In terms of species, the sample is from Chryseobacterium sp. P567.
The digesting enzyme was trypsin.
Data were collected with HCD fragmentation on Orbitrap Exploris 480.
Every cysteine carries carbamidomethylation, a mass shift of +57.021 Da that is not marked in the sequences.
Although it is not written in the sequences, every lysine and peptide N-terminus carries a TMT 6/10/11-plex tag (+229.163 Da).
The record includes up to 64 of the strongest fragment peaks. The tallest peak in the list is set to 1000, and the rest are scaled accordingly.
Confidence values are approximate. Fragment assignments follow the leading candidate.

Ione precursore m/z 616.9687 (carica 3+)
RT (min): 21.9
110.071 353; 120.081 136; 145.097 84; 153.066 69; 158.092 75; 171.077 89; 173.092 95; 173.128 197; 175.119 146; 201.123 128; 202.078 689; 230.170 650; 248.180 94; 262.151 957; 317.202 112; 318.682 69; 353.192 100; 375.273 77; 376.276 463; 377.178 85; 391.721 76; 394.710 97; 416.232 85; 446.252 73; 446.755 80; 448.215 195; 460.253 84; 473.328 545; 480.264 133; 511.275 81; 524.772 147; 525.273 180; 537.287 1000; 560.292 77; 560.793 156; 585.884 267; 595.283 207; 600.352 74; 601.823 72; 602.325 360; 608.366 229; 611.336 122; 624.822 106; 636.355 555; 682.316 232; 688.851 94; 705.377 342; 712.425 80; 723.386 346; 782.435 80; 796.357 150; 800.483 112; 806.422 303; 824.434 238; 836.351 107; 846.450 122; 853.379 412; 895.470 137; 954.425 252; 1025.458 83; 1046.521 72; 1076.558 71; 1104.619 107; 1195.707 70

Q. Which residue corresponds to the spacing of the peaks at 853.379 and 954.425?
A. The interval measures 101.046 and matches threonine (T), residue mass 101.048.

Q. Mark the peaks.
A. 175.119 = y1 +R; 796.357 = y7; 853.379 = y8 +G; 954.425 = y9 +T; 1025.458 = y10 +A; 317.202 = b1 +S; 480.264 = b2 +Y; 537.287 = b3 +G; 636.355 = b4 +V; 723.386 = b5 +S; 824.434 = b6 +T; 895.470 = b7 +A; 158.092 = y1-NH3; 836.351 = y8-NH3; 705.377 = b5-H2O; 806.422 = b6-H2O; 120.081 = immonium F; 230.170 = tag ion

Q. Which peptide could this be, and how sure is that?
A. SYGVSTATGSSFADNR
Confidence: 0.99

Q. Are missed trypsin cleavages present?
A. Zero missed sites.

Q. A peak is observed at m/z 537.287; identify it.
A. For m/z 537.287, the assignment is b3: the first 3 residues (SYG), charge 1+.